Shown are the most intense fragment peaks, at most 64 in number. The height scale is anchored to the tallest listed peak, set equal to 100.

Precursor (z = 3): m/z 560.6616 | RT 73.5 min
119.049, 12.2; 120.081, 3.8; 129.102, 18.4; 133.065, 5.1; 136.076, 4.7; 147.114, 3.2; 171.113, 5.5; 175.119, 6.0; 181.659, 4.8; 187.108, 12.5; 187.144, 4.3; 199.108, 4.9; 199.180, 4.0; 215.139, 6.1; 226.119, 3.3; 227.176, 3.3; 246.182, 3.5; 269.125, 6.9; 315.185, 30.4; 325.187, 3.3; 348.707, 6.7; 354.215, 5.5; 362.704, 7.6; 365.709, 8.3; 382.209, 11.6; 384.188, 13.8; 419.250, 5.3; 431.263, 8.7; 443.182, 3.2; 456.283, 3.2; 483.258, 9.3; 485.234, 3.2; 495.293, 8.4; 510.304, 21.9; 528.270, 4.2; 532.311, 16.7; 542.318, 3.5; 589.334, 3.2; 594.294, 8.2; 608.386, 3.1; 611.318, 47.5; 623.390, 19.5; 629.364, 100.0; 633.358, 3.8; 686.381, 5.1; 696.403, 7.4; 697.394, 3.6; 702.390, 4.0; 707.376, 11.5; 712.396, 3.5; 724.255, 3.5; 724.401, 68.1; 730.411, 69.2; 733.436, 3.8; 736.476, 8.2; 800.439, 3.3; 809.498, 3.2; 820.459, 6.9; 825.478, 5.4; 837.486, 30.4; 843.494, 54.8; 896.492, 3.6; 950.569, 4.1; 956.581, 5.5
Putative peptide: DVKPGNILITPTGQVK
Match confidence: 0.99
Modifications: none
Chemical formula: C75H130N20O23
Calculated mass: 1678.9618 Da
Error: +0.7 ppm
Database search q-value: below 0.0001
From protein: Serine/threonine-protein kinase PknA (pknA, P9WI83)
Residues: 141-156
Organism: Mycobacterium tuberculosis
Neutral mass: 1678.963 Da
Peak annotations: y1-18 at 129.102, y1 at 147.114, int(TP-28) at 171.113, a2 at 187.108, int(IT-28) at 187.144, int(TP) at 199.108, int(IL-28) at 199.180, int(IT) at 215.139, int(IL) at 227.176, y2 at 246.182, int(PGN) at 269.125, y6^2+ at 315.185, b3-18 at 325.187, b7^2+ at 362.704, y7^2+ at 365.709, int(PGNI) at 382.209, int(PTGQ) at 384.188, b8^2+ at 419.250, y4 at 431.263, int(PTGQV) at 483.258, int(PGNIL) at 495.293, y5 at 532.311, b6-17 at 594.294, b6 at 611.318, y6 at 629.364, a7 at 696.403, b7-17 at 707.376, y7-18 at 712.396, b7 at 724.401, y7 at 730.411, y14^2+ at 733.436, b8-17 at 820.459, y8-18 at 825.478, b8 at 837.486, y8 at 843.494, b9 at 950.569, y9 at 956.581

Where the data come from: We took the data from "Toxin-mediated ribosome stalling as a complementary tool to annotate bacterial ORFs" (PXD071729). The origin of the sample is Mycobacterium tuberculosis H37Rv. Proteolytic enzyme: trypsin. MS used: Orbitrap Eclipse.